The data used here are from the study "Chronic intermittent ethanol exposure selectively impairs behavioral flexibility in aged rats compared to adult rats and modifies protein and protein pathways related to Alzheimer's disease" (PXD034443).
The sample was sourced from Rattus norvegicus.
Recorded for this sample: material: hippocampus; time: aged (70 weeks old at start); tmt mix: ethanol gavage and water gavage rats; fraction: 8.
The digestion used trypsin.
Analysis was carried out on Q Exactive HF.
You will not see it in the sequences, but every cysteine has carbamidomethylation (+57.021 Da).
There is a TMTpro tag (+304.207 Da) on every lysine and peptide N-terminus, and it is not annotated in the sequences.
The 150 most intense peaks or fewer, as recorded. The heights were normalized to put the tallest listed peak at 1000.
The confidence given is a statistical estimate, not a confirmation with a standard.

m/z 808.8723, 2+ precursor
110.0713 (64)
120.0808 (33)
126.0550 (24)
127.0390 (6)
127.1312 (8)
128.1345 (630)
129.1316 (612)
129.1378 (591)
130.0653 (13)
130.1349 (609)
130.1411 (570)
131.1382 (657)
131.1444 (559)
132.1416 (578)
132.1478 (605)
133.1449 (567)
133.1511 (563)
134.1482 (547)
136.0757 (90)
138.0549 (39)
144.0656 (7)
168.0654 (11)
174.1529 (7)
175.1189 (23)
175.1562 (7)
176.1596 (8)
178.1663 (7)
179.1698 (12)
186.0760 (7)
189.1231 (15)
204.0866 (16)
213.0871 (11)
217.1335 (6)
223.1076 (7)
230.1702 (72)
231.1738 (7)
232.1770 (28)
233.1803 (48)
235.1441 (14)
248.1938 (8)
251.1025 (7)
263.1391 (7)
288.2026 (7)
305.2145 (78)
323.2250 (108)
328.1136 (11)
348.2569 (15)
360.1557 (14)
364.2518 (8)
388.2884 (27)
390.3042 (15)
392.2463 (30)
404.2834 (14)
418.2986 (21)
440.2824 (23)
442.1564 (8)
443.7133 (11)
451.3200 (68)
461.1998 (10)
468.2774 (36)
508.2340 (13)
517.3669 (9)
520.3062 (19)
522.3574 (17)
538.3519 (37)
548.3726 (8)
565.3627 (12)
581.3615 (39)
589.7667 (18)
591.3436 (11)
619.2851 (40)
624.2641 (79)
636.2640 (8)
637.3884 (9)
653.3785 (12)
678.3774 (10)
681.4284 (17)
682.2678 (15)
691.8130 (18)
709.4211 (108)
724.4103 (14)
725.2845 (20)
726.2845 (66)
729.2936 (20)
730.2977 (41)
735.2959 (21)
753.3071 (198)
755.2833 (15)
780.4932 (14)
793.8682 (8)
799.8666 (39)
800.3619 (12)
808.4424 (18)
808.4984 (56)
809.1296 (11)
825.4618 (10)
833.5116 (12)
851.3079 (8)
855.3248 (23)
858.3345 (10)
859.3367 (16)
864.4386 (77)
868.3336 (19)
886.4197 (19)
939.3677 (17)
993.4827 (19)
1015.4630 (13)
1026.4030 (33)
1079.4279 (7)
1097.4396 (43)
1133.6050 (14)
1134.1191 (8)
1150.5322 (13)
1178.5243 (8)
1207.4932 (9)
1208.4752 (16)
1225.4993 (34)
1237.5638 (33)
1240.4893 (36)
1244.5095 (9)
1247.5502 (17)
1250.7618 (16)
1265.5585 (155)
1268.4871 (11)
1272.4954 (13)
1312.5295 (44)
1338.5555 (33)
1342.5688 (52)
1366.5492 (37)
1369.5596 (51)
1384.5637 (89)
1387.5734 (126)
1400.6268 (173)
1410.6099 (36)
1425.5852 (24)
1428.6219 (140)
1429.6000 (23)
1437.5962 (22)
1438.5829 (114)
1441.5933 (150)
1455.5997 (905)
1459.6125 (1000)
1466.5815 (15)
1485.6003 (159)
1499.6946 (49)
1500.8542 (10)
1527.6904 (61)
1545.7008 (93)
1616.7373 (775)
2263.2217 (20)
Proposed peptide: SQASADEYSYVA, carrying a sodium ion in place of a proton (+21.982 Da) at an undetermined site
Confidence in the match: fairly confident, 90%
Measured neutral mass: 1615.730 Da
Interpreted peaks: 127.1312 = reporter, 128.1345 = reporter, 129.1316 = reporter, 129.1378 = reporter, 130.1349 = reporter, 130.1411 = reporter, 131.1382 = reporter, 131.1444 = reporter, 132.1416 = reporter, 132.1478 = reporter, 133.1449 = reporter, 133.1511 = reporter, 134.1482 = reporter, 136.0757 = imm(Y), 189.1231 = y2, 305.2145 = intact tag, 364.2518 = a1, 392.2463 = b1, 520.3062 = b2, 591.3436 = b3, 678.3774 = b4, 735.2959 = y6-H2O, 753.3071 = y6, 799.8666 = precursor-H2O(2+), 800.3619 = precursor-H2O(2+) 13C, 864.4386 = b6, 868.3336 = y7, 939.3677 = y8, 1015.4630 = b7, 1026.4030 = y9, 1079.4279 = y10-H2O, 1097.4396 = y10, 1150.5322 = a8, 1178.5243 = b8, 1207.4932 = y11-H2O, 1208.4752 = y11-NH3, 1225.4993 = y11, 1237.5638 = a9, 1247.5502 = b9-H2O, 1265.5585 = b9, 1400.6268 = a10, 1410.6099 = b10-H2O, 1428.6219 = b10, 1499.6946 = a11, 1527.6904 = b11, 1616.7373 = precursor